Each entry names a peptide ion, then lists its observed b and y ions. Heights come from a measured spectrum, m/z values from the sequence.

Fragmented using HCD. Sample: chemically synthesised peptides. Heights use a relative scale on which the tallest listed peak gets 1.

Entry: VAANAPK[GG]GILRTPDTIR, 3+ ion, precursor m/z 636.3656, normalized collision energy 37
171.113 : 0.440 = b2
175.119 : 0.340 = y1
242.150 : 0.070 = b3
288.203 : 0.050 = y2
356.193 : 0.040 = b4
389.251 : 0.470 = y3
427.230 : 0.030 = b5
486.285 : 0.020 = y8^2
542.827 : 0.020 = y9^2
571.338 : 0.150 = y10^2
601.330 : 0.100 = y5
653.883 : 0.030 = b12^2
692.407 : 0.100 = y11^2
702.378 : 0.070 = y6
740.933 : 1.000 = y12^2
776.452 : 0.460 = y13^2
833.473 : 0.350 = y14^2
868.992 : 0.410 = y15^2
904.510 : 0.200 = y16^2

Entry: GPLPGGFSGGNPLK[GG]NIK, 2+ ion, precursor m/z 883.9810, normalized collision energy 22
155.081 : 0.030 = b2
268.166 : 0.020 = b3
374.240 : 0.030 = y3
422.240 : 0.010 = b5
479.261 : 0.020 = b6
616.378 : 0.010 = y4
626.330 : 0.020 = b7
713.362 : 0.010 = b8
750.402 : 1.000 = y14^2
770.383 : 0.010 = b9
806.944 : 0.050 = y15^2
810.928 : 0.030 = b16^2
826.515 : 0.040 = y6
941.448 : 0.020 = b11
1054.600 : 0.030 = y9
1141.632 : 0.050 = y10
1288.701 : 0.020 = y11
1393.722 : 0.020 = b14
1402.744 : 0.020 = y13
1499.797 : 0.070 = y14

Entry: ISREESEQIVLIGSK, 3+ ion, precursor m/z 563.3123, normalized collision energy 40
147.113 : 0.280 = y1
201.123 : 0.060 = b2
234.145 : 0.320 = y2
291.166 : 1.000 = y3
308.158 : 0.040 = b5^2
351.674 : 0.030 = b6^2
357.224 : 0.110 = b3
404.250 : 0.780 = y4
416.196 : 0.060 = b7^2
480.225 : 0.060 = b8^2
486.267 : 0.080 = b4
517.334 : 0.580 = y5
615.310 : 0.340 = b5
616.403 : 0.630 = y6
702.342 : 0.320 = b6
729.487 : 0.230 = y7
787.923 : 0.010 = y14^2
831.384 : 0.760 = b7
857.545 : 0.030 = y8
959.443 : 0.770 = b8
1072.527 : 0.080 = b9
1171.595 : 0.040 = b10
1284.679 : 0.010 = b11

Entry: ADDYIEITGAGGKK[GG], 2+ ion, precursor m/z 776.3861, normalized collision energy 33
187.071 : 0.120 = b2
261.156 : 0.180 = y1
302.098 : 0.860 = b3
389.251 : 0.240 = y2
446.272 : 0.230 = y3
465.162 : 0.390 = b4
503.294 : 0.480 = y4
574.331 : 0.220 = y5
578.246 : 0.130 = b5
631.352 : 0.660 = y6
707.288 : 0.160 = b6
732.400 : 1.000 = y7
820.372 : 0.020 = b7
845.484 : 0.490 = y8
974.527 : 0.710 = y9
1087.611 : 0.250 = y10
1250.674 : 0.030 = y11